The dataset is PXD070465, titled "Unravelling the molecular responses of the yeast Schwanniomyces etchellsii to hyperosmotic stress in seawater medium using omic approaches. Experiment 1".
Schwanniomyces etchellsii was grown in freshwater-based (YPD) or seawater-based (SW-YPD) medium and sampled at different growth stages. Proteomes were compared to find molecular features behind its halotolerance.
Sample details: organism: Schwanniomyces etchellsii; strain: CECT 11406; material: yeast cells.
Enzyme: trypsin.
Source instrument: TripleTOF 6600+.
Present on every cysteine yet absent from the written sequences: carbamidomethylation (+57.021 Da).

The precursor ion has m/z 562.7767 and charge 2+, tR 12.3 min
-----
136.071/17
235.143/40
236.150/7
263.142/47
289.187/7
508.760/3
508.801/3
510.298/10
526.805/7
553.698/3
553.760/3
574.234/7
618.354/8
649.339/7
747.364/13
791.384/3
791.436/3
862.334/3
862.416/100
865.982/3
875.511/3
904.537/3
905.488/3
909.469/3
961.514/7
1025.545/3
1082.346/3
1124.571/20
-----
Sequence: YVDELSEAAK
Confidence in the match: probable
Alternatives: none
Mods: none
Elemental formula: C49H77N11O19
Monoisotopic mass: 1123.5397 Da
Precursor mass error: -0.8 ppm
Intensity explained: 59%
Bonds covered: 3 of 9
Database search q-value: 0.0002
Precursor neutral mass: 1123.539 Da
Order taken from the database: Y1-V2, D3-E4, L5-E7, A8-K10
Explained peaks:
-----
136.071/17 n/a
235.143/40 a2
236.150/7 n/a
263.142/47 b2
289.187/7 y3
508.760/3 n/a
508.801/3 n/a
510.298/10 n/a
526.805/7 n/a
553.698/3 n/a
553.760/3 n/a
574.234/7 n/a
618.354/8 y6
649.339/7 n/a
747.364/13 n/a
791.384/3 n/a
791.436/3 n/a
862.334/3 n/a
862.416/100 y8
865.982/3 n/a
875.511/3 n/a
904.537/3 n/a
905.488/3 n/a
909.469/3 n/a
961.514/7 n/a
1025.545/3 n/a
1082.346/3 n/a
1124.571/20 n/a
-----